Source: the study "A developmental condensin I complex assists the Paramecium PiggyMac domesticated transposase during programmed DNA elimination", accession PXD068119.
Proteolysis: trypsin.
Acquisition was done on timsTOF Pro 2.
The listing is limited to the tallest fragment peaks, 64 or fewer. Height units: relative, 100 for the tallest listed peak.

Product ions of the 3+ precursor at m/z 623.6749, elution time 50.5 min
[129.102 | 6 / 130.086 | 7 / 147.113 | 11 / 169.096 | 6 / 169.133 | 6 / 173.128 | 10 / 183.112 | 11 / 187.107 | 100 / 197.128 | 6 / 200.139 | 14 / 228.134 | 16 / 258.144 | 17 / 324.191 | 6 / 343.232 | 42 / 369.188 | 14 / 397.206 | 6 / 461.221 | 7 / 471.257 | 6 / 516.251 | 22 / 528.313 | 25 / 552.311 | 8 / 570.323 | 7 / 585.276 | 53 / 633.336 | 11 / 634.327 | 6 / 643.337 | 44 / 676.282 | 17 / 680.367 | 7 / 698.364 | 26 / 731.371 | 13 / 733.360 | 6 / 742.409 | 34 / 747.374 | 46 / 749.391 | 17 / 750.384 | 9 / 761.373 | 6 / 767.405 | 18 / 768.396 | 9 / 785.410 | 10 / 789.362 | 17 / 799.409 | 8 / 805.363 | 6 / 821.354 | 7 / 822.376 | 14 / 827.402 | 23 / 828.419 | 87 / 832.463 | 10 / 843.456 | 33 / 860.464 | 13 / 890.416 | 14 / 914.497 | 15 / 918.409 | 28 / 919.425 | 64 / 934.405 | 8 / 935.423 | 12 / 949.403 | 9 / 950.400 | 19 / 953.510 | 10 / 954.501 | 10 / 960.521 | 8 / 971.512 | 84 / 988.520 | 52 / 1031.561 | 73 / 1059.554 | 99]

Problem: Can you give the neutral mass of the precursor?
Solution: The calculation (m/z − 1.00728) × 3 returns 1868.003 Da.

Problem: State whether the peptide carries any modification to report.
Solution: No, there is none to report.

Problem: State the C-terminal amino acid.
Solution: Lysine [K].

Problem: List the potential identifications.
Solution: QVLGTAQSLGATVDGQPVK
Chance of being right: 0.99

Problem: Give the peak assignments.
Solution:
* 971.512 = y10
* 643.337 = y6
* 343.232 = y3
* 742.409 = y7
* 843.456 = y8
* 528.313 = y5
* 767.405 = b8-H2O
* 258.144 = int(SLG)
* 228.134 = b2
* 914.497 = y9
* 200.139 = a2
* 147.113 = y1
* 785.410 = b8
* 953.510 = y10-H2O
* 552.311 = b6-H2O
* 680.367 = b7-H2O
* 130.086 = y1-NH3
* 570.323 = b6
* 129.102 = y1-H2O
* 324.191 = b3-NH3

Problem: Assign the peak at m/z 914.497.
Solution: The signal at m/z 914.497 is annotated y9: the last 9 residues (ATVDGQPVK), charge 1+.

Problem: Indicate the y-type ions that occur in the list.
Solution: y1, y3, y5, y6, y7, y8, y9 and y10.

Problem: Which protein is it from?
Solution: Chromosome undetermined scaffold_101, whole genome shotgun sequence (GSPATT00007331001, A0BE24), residues 131 to 149 (shared; other genes: 1).